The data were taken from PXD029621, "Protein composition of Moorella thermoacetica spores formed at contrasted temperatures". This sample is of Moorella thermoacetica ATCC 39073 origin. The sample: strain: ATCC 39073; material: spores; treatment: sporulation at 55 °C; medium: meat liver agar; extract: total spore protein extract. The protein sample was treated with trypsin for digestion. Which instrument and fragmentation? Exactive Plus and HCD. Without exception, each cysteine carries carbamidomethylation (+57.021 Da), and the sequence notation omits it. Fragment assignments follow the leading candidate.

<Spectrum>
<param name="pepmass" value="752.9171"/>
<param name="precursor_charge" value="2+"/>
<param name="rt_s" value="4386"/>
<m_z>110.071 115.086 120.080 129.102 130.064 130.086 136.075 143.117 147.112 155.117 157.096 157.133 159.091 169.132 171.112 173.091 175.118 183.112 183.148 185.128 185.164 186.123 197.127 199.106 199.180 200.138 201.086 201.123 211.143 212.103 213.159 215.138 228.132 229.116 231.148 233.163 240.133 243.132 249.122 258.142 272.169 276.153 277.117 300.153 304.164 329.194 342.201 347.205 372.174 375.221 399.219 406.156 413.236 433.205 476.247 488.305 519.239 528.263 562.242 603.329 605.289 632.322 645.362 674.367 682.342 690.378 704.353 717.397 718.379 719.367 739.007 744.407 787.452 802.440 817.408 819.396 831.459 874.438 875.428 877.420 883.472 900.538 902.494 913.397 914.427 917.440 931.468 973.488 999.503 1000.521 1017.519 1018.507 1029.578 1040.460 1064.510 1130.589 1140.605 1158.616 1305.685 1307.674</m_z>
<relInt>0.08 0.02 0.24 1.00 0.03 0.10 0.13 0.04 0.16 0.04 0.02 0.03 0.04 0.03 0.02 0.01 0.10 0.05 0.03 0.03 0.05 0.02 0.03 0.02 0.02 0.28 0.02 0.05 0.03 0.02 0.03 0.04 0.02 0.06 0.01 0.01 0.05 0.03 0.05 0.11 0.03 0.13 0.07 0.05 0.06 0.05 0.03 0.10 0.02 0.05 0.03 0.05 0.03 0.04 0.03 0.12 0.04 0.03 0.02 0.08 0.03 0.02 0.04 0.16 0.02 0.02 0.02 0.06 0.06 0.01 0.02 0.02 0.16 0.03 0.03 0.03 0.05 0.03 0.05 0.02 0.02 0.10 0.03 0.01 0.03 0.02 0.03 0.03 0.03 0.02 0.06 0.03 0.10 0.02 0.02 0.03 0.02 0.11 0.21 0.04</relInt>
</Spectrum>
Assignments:
ion	m/z
y1-H2O	129.102
b2	200.138
Imm-F	120.080
y11	1305.685
y1	147.112
y6	674.367
y7	787.452
y2	276.153
y4	488.305
y10	1158.616
y2-H2O	258.142
y9	1029.578
y8	900.538
y1-NH3	130.086
b3	347.205
y5	603.329
int(FE)	277.117
y12²⁺	717.397
b9	1017.519
int(DL)	229.116
b6	718.379
y3	375.221
int(LV-CO)	185.164
int(FEE)	406.156
b2-NH3	183.112
int(DL-CO)	201.123
int(FE-CO)	249.122
b7	831.459
int(IAD)	300.153
b3-H2O	329.194
int(FEEL)	519.239
int(EL-CO)	215.138
int(LV)	213.159
b5	605.289
int(LVE)	342.201
int(LIAD)	413.236
b4	476.247
int(EL)	243.132
int(IA-CO)	157.133
int(IA)	185.128
b8	902.494
int(ADLV)	399.219
b9-H2O	999.503
int(EEL)	372.174
y10-H2O	1140.605
a6	690.378
Proposed peptide: AKFEELIADLVEK
Match confidence: 99%
Formula: C69H113N15O22
Monoisotopic mass: 1503.8185 Da
Share of listed intensity explained: 72%
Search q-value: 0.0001
Measured neutral mass: 1503.820 Da
Order not fixed by the main ion series: none